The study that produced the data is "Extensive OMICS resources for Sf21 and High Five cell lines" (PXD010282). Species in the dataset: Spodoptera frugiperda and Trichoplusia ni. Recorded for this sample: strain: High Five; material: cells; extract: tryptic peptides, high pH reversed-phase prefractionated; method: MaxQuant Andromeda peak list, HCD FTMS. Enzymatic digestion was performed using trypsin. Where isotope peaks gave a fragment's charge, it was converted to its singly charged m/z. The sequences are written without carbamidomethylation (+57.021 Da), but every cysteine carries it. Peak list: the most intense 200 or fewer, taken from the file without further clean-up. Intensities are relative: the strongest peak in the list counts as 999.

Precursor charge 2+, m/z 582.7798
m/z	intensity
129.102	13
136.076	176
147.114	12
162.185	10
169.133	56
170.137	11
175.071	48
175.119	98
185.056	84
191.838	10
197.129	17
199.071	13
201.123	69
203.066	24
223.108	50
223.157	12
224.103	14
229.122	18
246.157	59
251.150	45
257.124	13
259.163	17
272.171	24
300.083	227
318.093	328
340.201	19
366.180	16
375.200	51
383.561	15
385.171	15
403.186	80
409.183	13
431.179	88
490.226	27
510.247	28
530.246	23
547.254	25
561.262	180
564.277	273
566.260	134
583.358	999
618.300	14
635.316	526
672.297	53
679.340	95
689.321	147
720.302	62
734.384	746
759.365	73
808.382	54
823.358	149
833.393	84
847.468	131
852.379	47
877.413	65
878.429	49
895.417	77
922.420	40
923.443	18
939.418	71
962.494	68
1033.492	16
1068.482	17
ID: DSDIVAPYER (99%)
Modifications: none
Molecular formula: C50H77N13O19
Theoretical neutral mass: 1163.5459 Da
Mass error: -0.7 ppm
Share of listed intensity explained: 49%
Bonds covered: 6 of 9
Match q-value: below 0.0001
Taxon: Trichoplusia ni
Measured neutral mass: 1163.545 Da
Residues whose order the peaks leave open: D1-S2, P7-E9
Marked peaks: y6 734.384, y5 635.316, b3 318.093, y4 564.277, b3-H2O 300.083, imm. Y 136.076, y7 847.468, y1 175.119, b4 431.179, b2-H2O 185.056, a4 403.186, y8 962.494, a2 175.071, y4-NH3 547.254, b2 203.066, b5 530.246